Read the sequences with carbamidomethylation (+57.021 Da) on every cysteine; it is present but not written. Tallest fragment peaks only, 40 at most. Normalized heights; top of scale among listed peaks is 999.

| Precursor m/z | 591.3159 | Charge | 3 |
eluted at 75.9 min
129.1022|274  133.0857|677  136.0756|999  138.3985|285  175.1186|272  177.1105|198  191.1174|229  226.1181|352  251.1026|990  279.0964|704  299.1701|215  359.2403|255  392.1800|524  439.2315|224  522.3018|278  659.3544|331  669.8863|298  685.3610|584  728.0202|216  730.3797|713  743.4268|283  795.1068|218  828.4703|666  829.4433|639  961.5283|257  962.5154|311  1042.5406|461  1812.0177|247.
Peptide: DYLLPQNVVANADLAR, 0.99
PTMs: none
Chemical formula: C78H126N22O25
Protein match: Large ribosomal subunit protein uL4 (ASPBRDRAFT_45745, A0A1L9UCZ0)
What each peak is: imm(Y) at 136.0756 | a2 at 251.1026 | b6 at 730.3797 | b2 at 279.0964 | y8 at 829.4433 | b3 at 392.1800 | b9 at 1042.5406 | internal PQ at 226.1181 | y6 at 659.3544 | y1 at 175.1186 | y3 at 359.2403 | internal PQNV at 439.2315

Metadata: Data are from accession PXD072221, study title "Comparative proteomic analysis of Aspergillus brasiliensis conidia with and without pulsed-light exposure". The sample was sourced from Aspergillus brasiliensis CBS 101740. Enzyme: trypsin. Mass spectrometer used: Q Exactive HF.